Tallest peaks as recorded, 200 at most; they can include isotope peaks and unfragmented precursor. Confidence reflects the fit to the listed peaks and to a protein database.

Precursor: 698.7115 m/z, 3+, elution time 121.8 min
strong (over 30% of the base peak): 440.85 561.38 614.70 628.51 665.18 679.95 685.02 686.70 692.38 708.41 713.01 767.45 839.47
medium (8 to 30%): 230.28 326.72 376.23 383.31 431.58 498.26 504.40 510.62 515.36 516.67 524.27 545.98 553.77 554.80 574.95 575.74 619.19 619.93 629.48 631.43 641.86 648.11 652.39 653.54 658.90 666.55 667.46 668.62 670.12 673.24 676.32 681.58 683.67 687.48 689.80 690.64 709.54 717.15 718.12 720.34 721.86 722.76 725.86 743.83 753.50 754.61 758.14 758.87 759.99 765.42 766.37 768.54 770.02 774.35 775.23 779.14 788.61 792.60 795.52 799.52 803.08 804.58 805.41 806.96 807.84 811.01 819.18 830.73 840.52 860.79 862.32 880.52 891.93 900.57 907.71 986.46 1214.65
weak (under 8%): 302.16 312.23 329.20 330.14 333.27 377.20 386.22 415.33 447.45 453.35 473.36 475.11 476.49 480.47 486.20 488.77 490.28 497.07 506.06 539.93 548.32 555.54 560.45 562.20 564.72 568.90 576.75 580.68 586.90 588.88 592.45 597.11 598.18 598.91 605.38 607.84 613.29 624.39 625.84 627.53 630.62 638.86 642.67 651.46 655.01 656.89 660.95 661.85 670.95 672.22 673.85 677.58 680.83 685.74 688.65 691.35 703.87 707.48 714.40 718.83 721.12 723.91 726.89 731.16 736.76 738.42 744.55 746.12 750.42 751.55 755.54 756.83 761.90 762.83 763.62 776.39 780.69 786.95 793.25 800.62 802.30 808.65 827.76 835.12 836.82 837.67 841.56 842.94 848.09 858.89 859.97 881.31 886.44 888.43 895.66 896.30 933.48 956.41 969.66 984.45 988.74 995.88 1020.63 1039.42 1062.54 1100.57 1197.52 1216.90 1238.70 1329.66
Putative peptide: (tmt)-AITHLNNNFMFGQK(tmt) via the M+1 peak (confidence 0.85)
Chemical formula: C89[13C]8H151N23[15N]2O24S
Share of listed intensity explained: 20%
Annotation: 561.38 = y3+; 708.41 = y4+; 839.47 = y5+; 665.18 = y9++; 692.38 = precursor-H2O+++; 652.39 = b4+; 765.42 = b5+; 376.23 = y1+; 986.46 = y6+; 515.36 = b3+; 721.86 = y10++; 326.72 = b4++; 1214.65 = y8+; 709.54 = y4+ iso1; 795.52 = b12++; 383.31 = b5++; 504.40 = y2+; 766.37 = b5+ iso1; 653.54 = b4+ iso1; 562.20 = y3+ iso1; 1100.57 = y7+; 377.20 = y1+ iso1

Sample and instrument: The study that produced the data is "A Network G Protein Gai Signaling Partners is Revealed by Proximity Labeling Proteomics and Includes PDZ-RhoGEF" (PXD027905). Species of origin: Homo sapiens. Protease for the digest: trypsin. Spectra were acquired by CID fragmentation; the instrument was Orbitrap Fusion. Expect fragment mass errors of up to 0.5 m/z.